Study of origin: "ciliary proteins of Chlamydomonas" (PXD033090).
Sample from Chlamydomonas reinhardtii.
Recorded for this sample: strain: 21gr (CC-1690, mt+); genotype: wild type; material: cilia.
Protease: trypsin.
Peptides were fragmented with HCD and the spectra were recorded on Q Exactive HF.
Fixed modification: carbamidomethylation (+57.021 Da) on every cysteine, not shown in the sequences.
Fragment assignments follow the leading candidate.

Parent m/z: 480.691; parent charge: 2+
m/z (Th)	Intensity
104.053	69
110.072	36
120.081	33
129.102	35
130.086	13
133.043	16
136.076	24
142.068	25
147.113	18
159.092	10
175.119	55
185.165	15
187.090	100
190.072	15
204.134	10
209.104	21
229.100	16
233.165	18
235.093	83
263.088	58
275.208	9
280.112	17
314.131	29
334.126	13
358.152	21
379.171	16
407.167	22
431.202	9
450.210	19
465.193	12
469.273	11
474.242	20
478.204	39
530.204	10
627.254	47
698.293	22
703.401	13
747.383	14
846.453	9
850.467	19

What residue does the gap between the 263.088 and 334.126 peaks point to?
A difference of 71.038 is observed; it matches alanine (A), residue mass 71.037.

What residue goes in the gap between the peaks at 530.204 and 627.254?
The two peaks differ by 97.050; this matches proline (P), residue mass 97.053.

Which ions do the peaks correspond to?
235.093: a2
104.053: immonium M
263.088: b2
627.254: y6
478.204: int PGDHA
110.072: immonium H
314.131: y6(2+)
407.167: int PGDH
698.293: y7
358.152: y3
334.126: b3
530.204: y5

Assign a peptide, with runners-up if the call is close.
MMAPGDHAM
Confidence: secure, 98%
Other possibilities: -

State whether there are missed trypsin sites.
The peptide contains none.

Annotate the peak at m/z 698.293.
The peak at m/z 698.293 is the ion y7, which here means the last 7 residues (APGDHAM), charge 1+.